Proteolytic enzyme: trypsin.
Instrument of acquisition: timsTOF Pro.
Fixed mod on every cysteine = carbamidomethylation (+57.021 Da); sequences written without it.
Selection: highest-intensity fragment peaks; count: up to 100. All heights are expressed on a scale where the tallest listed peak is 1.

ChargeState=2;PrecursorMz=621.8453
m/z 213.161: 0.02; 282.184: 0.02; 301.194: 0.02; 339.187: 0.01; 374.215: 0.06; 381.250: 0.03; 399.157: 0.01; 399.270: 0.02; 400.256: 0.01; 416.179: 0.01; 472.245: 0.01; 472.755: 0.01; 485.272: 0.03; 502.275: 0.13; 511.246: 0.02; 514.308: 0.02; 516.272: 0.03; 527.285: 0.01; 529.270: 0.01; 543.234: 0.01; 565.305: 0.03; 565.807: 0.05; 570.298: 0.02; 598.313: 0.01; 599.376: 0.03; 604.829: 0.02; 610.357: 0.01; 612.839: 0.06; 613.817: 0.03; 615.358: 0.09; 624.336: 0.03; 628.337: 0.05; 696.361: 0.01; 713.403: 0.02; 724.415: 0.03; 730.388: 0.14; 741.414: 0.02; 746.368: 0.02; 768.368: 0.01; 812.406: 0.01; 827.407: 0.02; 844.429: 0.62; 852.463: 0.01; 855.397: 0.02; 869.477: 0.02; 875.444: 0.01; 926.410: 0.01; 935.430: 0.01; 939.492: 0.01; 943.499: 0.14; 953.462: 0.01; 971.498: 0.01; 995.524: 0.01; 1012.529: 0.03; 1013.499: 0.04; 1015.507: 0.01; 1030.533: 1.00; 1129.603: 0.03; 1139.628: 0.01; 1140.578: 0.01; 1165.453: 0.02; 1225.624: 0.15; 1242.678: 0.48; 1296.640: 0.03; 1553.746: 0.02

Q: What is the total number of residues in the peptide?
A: 12 amino acid residues.

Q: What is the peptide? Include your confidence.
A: LVSVNDIQGAAR, probability 0.99

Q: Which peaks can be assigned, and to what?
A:
| m/z | ion |
|---|---|
| 213.161 | b2 |
| 282.184 | b3-H2O |
| 374.215 | y4 |
| 381.250 | b4-H2O |
| 416.179 | internal SVND |
| 502.275 | y5 |
| 565.305 | y11(2+) |
| 612.839 | p-H2O(2+) |
| 615.358 | y6 |
| 628.337 | b6 |
| 730.388 | y7 |
| 741.414 | b7 |
| 827.407 | y8-NH3 |
| 844.429 | y8 |
| 869.477 | b8 |
| 943.499 | y9 |
| 1012.529 | y10-H2O |
| 1013.499 | y10-NH3 |
| 1030.533 | y10 |
| 1129.603 | y11 |
| 1242.678 | p |

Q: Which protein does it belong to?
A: Clathrin heavy chain (L915_08423, W2GVQ7), residues 376 to 387 (shared; other genes: 1).